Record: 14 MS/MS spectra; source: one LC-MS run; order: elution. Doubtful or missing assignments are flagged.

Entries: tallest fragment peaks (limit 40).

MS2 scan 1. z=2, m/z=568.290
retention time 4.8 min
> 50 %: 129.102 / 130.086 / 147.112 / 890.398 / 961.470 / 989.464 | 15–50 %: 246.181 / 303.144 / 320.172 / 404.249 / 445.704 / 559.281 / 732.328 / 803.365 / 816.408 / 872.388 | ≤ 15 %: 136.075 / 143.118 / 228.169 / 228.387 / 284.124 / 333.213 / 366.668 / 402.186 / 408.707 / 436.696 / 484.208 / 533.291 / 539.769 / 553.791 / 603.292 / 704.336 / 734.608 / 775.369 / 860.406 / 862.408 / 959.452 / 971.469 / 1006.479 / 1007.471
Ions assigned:
y1-18: 129.102
y1-17: 130.086
Imm-Y: 136.075
y1: 147.112
y2-18: 228.169
y2: 246.181
internal PE[+57.0215]: 284.124
b2-17: 303.144
b2: 320.172
y3: 333.213
b5^2+: 366.668
b6^2+: 402.186
y4: 404.249
y7^2+: 408.707
b7-18^2+: 436.696
b7^2+: 445.704
y5: 533.291
precursor-18^2+: 559.281
b4: 603.292
a5: 704.336
b5: 732.328
a6: 775.369
b6: 803.365
y7: 816.408
a7: 862.408
b7-18: 872.388
b7: 890.398
a8: 961.470
b8: 989.464
Rank 1: YRPE[+57.0215]EASVK
Confidence in the match: 0.75
Close rivals: nothing close

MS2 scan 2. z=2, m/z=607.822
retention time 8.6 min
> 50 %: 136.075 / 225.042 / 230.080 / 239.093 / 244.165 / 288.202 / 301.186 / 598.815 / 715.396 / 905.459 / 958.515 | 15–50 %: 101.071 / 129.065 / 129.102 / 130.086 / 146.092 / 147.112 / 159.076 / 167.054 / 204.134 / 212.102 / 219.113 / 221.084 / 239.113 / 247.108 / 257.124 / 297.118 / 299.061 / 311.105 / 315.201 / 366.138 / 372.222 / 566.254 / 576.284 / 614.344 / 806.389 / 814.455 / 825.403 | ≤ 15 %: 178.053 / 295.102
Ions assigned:
a1: 101.071
y1-18: 129.102
y1-17: 130.086
y1: 147.112
b2-18: 239.113
y2: 244.165
b2: 257.124
b3-17: 297.118
y3: 315.201
precursor-18^2+: 598.815
y5: 614.344
y6: 715.396
y9: 958.515
Rank 1: QQGSVTLE[+57.0215]APK
Confidence in the match: 0.60
Close rivals: nothing close

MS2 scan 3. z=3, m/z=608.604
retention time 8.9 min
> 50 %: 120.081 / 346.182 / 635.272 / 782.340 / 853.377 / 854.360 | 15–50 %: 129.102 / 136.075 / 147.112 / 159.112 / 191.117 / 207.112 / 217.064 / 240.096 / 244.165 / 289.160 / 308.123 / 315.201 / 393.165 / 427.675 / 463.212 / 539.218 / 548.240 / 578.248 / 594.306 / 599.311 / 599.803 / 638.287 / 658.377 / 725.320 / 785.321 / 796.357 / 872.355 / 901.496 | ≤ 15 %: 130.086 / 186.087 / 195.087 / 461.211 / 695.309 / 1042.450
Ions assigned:
Imm-F: 120.081
b2: 195.087
y2: 289.160
b7^2+: 393.165
b8-18^2+: 427.675
y3: 461.211
b5: 539.218
y4: 548.240
y5: 635.272
b6: 638.287
y6: 782.340
b7: 785.321
y7: 853.377
b8: 872.355
b10: 1042.450
Rank 1: GHTQDVM[+15.9949]SVAFSSD[+57.0215]NR
Confidence in the match: 0.65
Close rivals: nothing close

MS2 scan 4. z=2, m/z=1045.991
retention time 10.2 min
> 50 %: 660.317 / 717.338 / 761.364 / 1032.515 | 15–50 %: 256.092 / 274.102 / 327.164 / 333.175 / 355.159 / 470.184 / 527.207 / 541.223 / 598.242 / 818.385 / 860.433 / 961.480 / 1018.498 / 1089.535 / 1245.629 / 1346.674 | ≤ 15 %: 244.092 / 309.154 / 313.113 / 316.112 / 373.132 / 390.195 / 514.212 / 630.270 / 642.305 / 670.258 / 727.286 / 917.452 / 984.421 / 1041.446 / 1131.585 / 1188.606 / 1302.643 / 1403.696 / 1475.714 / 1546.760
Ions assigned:
internal D[+57.0215]A: 244.092
b3-18: 256.092
b3: 274.102
internal EGE: 316.112
y3: 333.175
b4-18: 355.159
internal D[+57.0215]AE: 373.132
internal PTEGE: 514.212
b5-18: 527.207
b6-18: 598.242
y6-18: 642.305
y6: 660.317
b7-18: 727.286
y7: 761.364
y8: 860.433
y9: 961.480
y10: 1032.515
b10-18: 1041.446
y11: 1131.585
y12: 1245.629
y13: 1346.674
y14: 1475.714
y15: 1546.760
Rank 1: EGSVD[+57.0215]AETNVATVTPTEGEK
Confidence in the match: 0.75
Close rivals: nothing close

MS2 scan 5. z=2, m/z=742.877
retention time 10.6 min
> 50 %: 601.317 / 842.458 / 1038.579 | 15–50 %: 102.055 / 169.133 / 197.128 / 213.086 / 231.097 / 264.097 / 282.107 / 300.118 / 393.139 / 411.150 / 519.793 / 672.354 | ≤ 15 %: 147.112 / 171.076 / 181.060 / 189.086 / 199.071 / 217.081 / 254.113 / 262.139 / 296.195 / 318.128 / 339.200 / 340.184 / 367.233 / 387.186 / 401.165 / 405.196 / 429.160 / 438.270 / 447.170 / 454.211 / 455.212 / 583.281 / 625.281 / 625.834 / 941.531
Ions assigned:
a1: 102.055
y1: 147.112
internal PV-28: 169.133
a2: 189.086
internal PV: 197.128
b2-18: 199.071
internal TE-18: 213.086
b2: 217.081
internal TE: 231.097
y2: 262.139
internal PVV: 296.195
b3-18: 300.118
b3: 318.128
internal VAAP: 339.200
internal PVE[+14.0157]: 340.184
internal PVVA: 367.233
y3-18: 387.186
y3: 405.196
b4-18: 429.160
internal PVVAA: 438.270
b4: 447.170
internal PVE[+14.0157]D: 455.212
y10^2+: 519.793
y5: 601.317
b6-18: 625.281
y12-18^2+: 625.834
y6: 672.354
y8: 842.458
y9: 941.531
y10: 1038.579
Rank 1: ESTEPVVAAPVE[+14.0157]DK
Confidence in the match: 0.90
Close rivals: nothing close

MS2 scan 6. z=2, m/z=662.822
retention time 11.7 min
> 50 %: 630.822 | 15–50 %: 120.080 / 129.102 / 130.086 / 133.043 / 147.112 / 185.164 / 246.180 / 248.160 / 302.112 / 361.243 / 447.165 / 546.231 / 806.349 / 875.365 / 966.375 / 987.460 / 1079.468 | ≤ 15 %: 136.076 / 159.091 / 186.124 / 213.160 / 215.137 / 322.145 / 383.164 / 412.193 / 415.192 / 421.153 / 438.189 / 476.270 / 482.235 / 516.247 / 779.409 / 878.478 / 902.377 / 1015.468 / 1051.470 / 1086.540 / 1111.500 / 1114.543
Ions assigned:
y1-18: 129.102
y1-17: 130.086
Imm-C(cam): 133.043
Imm-Y: 136.076
y1: 147.112
y2: 246.180
b5^2+: 322.145
b3-64: 383.164
internal PYC[+57.0215]: 421.153
b3: 447.165
b4-64: 482.235
b4: 546.231
precursor-64^2+: 630.822
y6: 779.409
b6: 806.349
y7: 878.478
b7-64: 902.377
b7: 966.375
b8-64: 1015.468
a8: 1051.470
b8: 1079.468
Rank 1: [+27.9949]-RM[+15.9949]DVPYC[+57.0215]IVK
Confidence in the match: 0.80
Close rivals: nothing close

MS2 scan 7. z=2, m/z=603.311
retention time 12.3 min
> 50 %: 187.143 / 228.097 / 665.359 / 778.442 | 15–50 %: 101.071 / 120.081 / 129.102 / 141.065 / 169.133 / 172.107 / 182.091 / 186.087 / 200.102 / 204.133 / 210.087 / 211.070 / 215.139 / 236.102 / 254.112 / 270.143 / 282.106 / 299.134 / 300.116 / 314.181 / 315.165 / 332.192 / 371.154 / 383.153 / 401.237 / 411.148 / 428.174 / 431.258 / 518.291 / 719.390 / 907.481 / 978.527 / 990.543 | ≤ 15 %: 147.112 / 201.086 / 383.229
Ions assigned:
Imm-Q: 101.071
Imm-F: 120.081
y1-18: 129.102
y1: 147.112
internal NA: 186.087
a2: 200.102
internal AE: 201.086
y2: 204.133
b2-18: 210.087
b2-17: 211.070
b2: 228.097
b3-17: 282.106
b3: 299.134
y3-18: 314.181
y3-17: 315.165
y3: 332.192
b4-17: 411.148
b4: 428.174
y4: 431.258
y5: 518.291
y6: 665.359
y7: 778.442
y8: 907.481
y9: 978.527
Rank 1: [+42.0106]-ANAEIFSVQGK
Confidence in the match: 0.65
Close rivals: nothing close

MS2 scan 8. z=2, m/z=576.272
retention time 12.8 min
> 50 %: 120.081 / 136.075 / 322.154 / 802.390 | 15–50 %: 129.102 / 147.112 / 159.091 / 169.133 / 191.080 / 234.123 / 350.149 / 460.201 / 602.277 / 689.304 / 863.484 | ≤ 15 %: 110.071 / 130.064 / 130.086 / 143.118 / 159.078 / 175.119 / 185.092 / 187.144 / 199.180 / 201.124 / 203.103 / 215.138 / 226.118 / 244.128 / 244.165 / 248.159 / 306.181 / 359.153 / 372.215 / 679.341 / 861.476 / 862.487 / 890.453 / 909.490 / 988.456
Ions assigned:
y1-18: 129.102
y1-17: 130.086
Imm-Y: 136.075
y1: 147.112
Imm-W: 159.091
internal LS: 201.124
y2-18: 226.118
y2: 244.128
a2: 322.154
b2: 350.149
y3: 359.153
y4: 460.201
y6: 602.277
y7: 689.304
y8: 802.390
y9: 988.456
Rank 1: YWLSAATDD[-18.0106]K
Confidence in the match: 0.80
Close rivals: YWLSAATD[-18.0106]DK, 0.05
The fragments leave the site open.

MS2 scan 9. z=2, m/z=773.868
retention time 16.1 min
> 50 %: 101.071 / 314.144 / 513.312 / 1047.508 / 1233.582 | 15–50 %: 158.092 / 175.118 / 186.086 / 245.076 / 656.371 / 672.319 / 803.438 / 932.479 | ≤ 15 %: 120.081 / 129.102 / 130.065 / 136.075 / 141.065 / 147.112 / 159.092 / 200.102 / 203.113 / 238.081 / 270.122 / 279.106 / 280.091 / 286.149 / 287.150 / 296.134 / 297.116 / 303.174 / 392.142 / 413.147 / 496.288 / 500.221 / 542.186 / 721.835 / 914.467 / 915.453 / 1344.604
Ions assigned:
Imm-Q: 101.071
Imm-F: 120.081
a2: 158.092
Imm-W: 159.092
y1: 175.118
b2: 186.086
internal AQ: 200.102
internal DE: 245.076
a3: 286.149
b3-18: 296.134
b3-17: 297.116
y2: 303.174
b3: 314.144
internal DEF: 392.142
y4-17: 496.288
b4: 500.221
y4: 513.312
y5: 656.371
y10-18^2+: 672.319
y6: 803.438
y7-18: 914.467
y7-17: 915.453
y7: 932.479
y8: 1047.508
y9: 1233.582
y10-17: 1344.604
Rank 1: NAQWDEFE[+14.0157]PIQR
Confidence in the match: 0.90
Close rivals: nothing close

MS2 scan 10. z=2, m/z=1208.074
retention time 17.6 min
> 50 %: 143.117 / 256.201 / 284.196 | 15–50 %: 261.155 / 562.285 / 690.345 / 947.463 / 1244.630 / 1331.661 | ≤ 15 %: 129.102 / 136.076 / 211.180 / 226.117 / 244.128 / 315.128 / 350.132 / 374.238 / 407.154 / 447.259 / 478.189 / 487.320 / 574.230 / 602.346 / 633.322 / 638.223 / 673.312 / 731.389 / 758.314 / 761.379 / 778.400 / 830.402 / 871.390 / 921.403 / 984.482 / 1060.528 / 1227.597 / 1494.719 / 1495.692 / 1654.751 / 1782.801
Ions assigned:
y1-18: 129.102
Imm-Y: 136.076
a1: 143.117
y2-17: 244.128
a2: 256.201
y2: 261.155
b2: 284.196
internal DAGA: 315.128
internal YDA: 350.132
y3: 374.238
internal YDAG: 407.154
b3: 447.259
y4: 487.320
b4: 562.285
y5: 602.346
b5: 633.322
b6: 690.345
y6: 731.389
b7: 761.379
b8: 921.403
y8: 947.463
y11-17: 1227.597
y11: 1244.630
y12: 1331.661
y13: 1494.719
y14: 1654.751
y16: 1782.801
Rank 1: [+57.0215]-IIYDAGAC[+57.0215]YSPSISEEDLINK
Confidence in the match: 0.70
Close rivals: nothing close

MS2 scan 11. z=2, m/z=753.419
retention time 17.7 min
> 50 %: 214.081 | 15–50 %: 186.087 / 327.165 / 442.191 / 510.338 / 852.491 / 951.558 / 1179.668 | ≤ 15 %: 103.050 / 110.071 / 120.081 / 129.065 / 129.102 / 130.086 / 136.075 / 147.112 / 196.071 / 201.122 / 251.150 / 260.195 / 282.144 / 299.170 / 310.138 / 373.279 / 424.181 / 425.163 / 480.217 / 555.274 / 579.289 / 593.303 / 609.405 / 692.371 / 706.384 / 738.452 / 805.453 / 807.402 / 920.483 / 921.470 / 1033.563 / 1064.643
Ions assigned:
Imm-H: 110.071
y1-18: 129.102
y1-17: 130.086
y1: 147.112
a2: 186.087
b2-18: 196.071
b2: 214.081
internal HI: 251.150
y2: 260.195
a3: 299.170
b3-17: 310.138
b3: 327.165
y3: 373.279
b4-18: 424.181
b4-17: 425.163
b4: 442.191
internal NEVH: 480.217
y4: 510.338
b5: 555.274
y5: 609.405
y6: 738.452
y7: 852.491
y8: 951.558
y9: 1064.643
y10: 1179.668
Rank 1: [+27.9949]-GQIDIVNEVHIIK
Confidence in the match: 0.85
Close rivals: nothing close

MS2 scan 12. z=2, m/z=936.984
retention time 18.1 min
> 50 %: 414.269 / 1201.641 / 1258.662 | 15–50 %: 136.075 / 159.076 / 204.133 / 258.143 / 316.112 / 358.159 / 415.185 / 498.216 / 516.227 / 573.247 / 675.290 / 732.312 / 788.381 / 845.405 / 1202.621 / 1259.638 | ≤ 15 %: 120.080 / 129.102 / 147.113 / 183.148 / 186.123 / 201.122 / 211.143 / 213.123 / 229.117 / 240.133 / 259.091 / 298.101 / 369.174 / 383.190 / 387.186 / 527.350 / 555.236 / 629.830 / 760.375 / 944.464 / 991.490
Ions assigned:
y1-18: 129.102
Imm-Y: 136.075
y1: 147.113
b2: 159.076
internal PI-28: 183.148
y2-18: 186.123
internal VE-28: 201.122
y2: 204.133
internal PI: 211.143
internal VE: 229.117
b3-18: 240.133
b3: 258.143
internal EE: 259.091
internal VEE: 358.159
b4-18: 369.174
b4: 387.186
y4: 414.269
b5-18: 498.216
b5: 516.227
y5: 527.350
y11^2+: 629.830
internal PIGD[+57.0215]YE: 732.312
y11: 1258.662
Rank 1: SAVEEVPIGD[+57.0215]YEIPLGK
Confidence in the match: 0.35
Close rivals: SAVEEVPIGDYE[+57.0215]IPLGK, 0.30; SAVEE[+57.0215]VPIGDYEIPLGK, 0.10
The fragments leave the site open.

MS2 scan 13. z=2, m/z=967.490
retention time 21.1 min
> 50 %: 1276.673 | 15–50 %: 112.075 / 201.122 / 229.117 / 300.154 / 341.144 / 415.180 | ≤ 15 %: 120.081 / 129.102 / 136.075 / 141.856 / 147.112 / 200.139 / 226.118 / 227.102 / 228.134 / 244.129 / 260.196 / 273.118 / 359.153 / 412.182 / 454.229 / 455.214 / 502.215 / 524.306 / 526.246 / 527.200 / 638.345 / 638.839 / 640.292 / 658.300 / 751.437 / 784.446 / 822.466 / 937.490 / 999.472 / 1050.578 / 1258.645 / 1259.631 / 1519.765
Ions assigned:
y1-18: 129.102
Imm-Y: 136.075
y1: 147.112
internal LN-28: 200.139
a2: 201.122
internal SK[+27.9949]-18: 226.118
internal PE: 227.102
internal LN: 228.134
b2: 229.117
internal SK[+27.9949]: 244.129
y2: 260.196
b3: 300.154
internal DSK[+27.9949]-18: 341.144
internal DSK[+27.9949]: 359.153
b4: 415.180
internal PELD: 455.214
b5: 502.215
y4: 524.306
internal PELDA: 526.246
y5: 638.345
y11^2+: 638.839
b6-18: 640.292
b6: 658.300
y6: 751.437
y7: 822.466
y8: 937.490
y9: 1050.578
y11: 1276.673
Rank 1: DLADSK[+27.9949]PELDALNTYLK
Confidence in the match: 0.90
Close rivals: nothing close

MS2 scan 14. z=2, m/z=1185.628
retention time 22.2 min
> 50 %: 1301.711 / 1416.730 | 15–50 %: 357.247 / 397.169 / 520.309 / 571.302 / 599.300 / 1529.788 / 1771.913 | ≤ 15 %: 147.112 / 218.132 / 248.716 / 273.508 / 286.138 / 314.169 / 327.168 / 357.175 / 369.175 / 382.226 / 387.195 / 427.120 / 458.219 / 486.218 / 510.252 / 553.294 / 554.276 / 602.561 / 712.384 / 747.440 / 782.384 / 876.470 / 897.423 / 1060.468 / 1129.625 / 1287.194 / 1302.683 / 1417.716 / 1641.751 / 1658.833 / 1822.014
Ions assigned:
y1: 147.112
internal N[+0.9840]GI: 286.138
b3: 314.169
internal QVE: 357.175
y3: 357.247
a5: 458.219
b5: 486.218
y4: 520.309
a6: 571.302
b6: 599.300
b7: 712.384
y6: 747.440
y7: 876.470
y11: 1301.711
y12: 1416.730
Rank 1: LAEN[+0.9840]GILELDPTQVENIYPIK
Confidence in the match: 0.95
Close rivals: nothing close

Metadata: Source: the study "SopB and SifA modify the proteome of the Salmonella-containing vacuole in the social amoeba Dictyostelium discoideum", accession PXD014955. The study's record names Dictyostelium discoideum and Salmonella enterica subsp. enterica serovar Typhimurium str. 14028S. Vacuole-enriched fractions run on NuPAGE 4-12% gel, each lane cut into 10 slices, reduced, alkylated, in-gel trypsin digestion, C18 desalting; nano-LC (EASY-nLC 1000, 15 cm C18, 30 min gradient) on Q Exactive Plus, DDA top-10 HCD. Cleaved with trypsin. Fragmentation | HCD.